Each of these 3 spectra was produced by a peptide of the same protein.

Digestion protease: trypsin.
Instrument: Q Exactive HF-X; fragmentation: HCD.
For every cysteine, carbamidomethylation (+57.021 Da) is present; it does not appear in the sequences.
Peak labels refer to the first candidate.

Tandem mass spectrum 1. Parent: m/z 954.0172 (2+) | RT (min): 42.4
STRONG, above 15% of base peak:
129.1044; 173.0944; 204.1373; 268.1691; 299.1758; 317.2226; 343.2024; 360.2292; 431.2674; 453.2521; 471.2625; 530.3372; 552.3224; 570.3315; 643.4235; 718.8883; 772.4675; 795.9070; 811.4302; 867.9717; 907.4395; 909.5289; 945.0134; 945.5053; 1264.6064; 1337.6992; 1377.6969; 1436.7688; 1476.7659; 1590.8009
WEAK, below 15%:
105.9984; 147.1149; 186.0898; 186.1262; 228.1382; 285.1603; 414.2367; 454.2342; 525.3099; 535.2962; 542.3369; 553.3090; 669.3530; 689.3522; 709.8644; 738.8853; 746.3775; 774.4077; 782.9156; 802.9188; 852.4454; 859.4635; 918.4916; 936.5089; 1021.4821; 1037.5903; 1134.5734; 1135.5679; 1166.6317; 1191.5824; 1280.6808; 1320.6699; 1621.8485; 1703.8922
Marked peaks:
147.1149: y1
204.1373: y2
317.2226: y3
431.2674: y4
530.3372: y5
643.4235: y6
772.4675: y7
909.5289: y8
1037.5903: y9
1166.6317: y10
1280.6808: y11
1337.6992: y12
669.3530: y12++
1436.7688: y13
718.8883: y13++
782.9156: y14++
1621.8485: y15
811.4302: y15++
867.9717: y16++
918.4916: y17++
173.0944: b2
343.2024: b4
471.2625: b5
570.3315: b6
1135.5679: b11
1264.6064: b12
1377.6969: b13
689.3522: b13++
1476.7659: b14
738.8853: b14++
1590.8009: b15
795.9070: b15++
1703.8922: b16
852.4454: b16++
129.1044: y1-H2O
186.1262: y2-H2O
414.2367: y4-NH3
1320.6699: y12-NH3
774.4077: y14-NH3++
802.9188: y15-NH3++
859.4635: y16-NH3++
268.1691: b3-H2O
453.2521: b5-H2O
454.2342: b5-NH3
552.3224: b6-H2O
553.3090: b6-NH3
542.3369: a6
945.0134: p-H2O++
945.5053: p-NH3++
186.0898: internal-GQ
228.1382: internal-QV
285.1603: internal-GQV
299.1758: internal-IGQ
Possible sequences:
- ATIGQVGNEQHELVNIGK	99%

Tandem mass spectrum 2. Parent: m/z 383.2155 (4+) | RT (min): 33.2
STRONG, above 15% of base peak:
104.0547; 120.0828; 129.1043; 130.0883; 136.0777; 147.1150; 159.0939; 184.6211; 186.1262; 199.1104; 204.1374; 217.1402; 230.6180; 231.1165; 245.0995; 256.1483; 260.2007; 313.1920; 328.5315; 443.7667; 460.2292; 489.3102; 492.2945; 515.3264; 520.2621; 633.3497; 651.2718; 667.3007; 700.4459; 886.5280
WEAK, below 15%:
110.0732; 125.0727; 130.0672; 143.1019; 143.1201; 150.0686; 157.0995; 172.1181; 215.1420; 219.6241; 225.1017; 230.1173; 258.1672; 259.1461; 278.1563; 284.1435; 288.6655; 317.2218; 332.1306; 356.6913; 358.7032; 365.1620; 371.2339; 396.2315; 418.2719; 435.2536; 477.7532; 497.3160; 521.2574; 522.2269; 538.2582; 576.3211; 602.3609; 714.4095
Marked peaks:
147.1150: y1
204.1374: y2
317.2218: y3
418.2719: y4
515.3264: y5
258.1672: y5++
700.4459: y7
886.5280: y8
443.7667: y8++
492.2945: y9++
328.5315: y9+++
313.1920: b3
157.0995: b3++
460.2292: b4
230.6180: b4++
129.1043: y1-H2O
130.0883: y1-NH3
186.1262: y2-H2O
497.3160: y5-H2O
435.2536: y8-NH3++
199.1104: b2-NH3
396.2315: b4-CH4SO
332.1306: internal-SPM[+15.9949]
104.0547: Imm-M
159.0939: Imm-W
Possible sequences:
- KSPM[+15.9949]SPWGKPTLGK	99%

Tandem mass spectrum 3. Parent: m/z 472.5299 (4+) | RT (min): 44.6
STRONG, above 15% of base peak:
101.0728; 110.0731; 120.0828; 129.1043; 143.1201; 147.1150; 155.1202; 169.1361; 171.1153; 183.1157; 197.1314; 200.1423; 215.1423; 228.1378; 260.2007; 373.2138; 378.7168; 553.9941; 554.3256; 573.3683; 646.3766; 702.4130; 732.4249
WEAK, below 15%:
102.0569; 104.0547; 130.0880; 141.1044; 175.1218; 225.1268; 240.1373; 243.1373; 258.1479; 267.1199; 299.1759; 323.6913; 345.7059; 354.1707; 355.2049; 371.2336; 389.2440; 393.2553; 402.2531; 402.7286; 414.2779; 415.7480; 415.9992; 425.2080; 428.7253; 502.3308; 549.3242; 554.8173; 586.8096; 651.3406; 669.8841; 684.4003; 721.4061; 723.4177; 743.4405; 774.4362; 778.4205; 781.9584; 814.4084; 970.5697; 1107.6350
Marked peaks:
147.1150: y1
373.2138: y3
743.4405: y6
970.5697: y8
1107.6350: y9
554.3256: y9++
732.4249: y13++
781.9584: y14++
553.9941: y15+++
415.7480: y15++++
228.1378: b2
129.1043: y1-H2O
130.0880: y1-NH3
258.1479: y2-H2O
355.2049: y3-H2O
723.4177: y13-H2O++
200.1423: a2
371.2336: internal-ELK
102.0569: Imm-E
110.0731: Imm-H
415.9992: y15++++ iso1
Possible sequences:
- NIPVGTVVHNIELKPEK	99%
Likely interfering peptide: GLQPFGGIR (2+), giving b2 171.1153, y1 175.1218, b3 299.1759, y4 402.2531, y5 549.3242, y6 646.3766, y7 774.4362

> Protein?
Large ribosomal subunit protein uL2 (rplB, A0A1D2JV97, Brochothrix thermosphacta).

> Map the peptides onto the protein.
NIPVGTVVHNIELKPEK (134-150), ATIGQVGNEQHELVNIGK (191-208), KSPMSPWGKPTLGK (245-258).

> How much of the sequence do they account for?
They account for 49 of the protein's 277 residues (18%).